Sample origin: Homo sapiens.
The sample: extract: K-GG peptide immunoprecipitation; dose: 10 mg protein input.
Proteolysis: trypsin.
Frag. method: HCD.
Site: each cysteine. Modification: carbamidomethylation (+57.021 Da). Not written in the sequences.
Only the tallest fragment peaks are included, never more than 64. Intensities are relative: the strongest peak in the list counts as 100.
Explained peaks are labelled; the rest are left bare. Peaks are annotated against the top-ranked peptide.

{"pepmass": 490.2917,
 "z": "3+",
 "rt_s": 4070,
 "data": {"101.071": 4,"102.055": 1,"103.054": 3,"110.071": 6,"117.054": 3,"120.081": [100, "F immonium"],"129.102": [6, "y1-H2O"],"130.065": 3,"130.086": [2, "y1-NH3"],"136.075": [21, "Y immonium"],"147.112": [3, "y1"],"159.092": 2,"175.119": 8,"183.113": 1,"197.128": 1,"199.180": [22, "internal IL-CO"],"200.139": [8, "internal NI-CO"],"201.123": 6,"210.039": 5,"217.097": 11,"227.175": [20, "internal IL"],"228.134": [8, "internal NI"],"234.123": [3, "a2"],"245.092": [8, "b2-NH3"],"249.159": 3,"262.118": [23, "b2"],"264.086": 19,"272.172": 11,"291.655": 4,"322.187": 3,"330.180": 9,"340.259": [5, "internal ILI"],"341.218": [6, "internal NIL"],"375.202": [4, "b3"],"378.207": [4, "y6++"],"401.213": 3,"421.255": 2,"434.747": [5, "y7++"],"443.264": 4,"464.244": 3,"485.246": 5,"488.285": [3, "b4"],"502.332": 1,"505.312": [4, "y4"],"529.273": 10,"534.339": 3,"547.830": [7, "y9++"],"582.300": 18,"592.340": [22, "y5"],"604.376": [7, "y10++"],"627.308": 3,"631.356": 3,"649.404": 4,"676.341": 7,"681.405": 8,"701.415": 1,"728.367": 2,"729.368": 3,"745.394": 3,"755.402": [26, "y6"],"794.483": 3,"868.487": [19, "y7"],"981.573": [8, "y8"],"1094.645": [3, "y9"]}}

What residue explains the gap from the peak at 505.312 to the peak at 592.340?
The observed gap, 87.028, agrees with the residue mass of serine (S), 87.032.

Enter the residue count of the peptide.
Peptide length = 12 residues.

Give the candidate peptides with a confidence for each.
FNILILYSTTRK
Confidence: 99%

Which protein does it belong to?
F-box only protein 4 (FBXO4, Q9UKT5), residues 231 to 242.

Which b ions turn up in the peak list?
b2, b3 and b4.

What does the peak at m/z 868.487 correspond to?
The ion observed at m/z 868.487 is y7. It represents the last 7 residues (LYSTTRK), charge 1+.

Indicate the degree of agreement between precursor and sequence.
Taking 490.2889 as the calculated m/z, the error equals +5.7 ppm.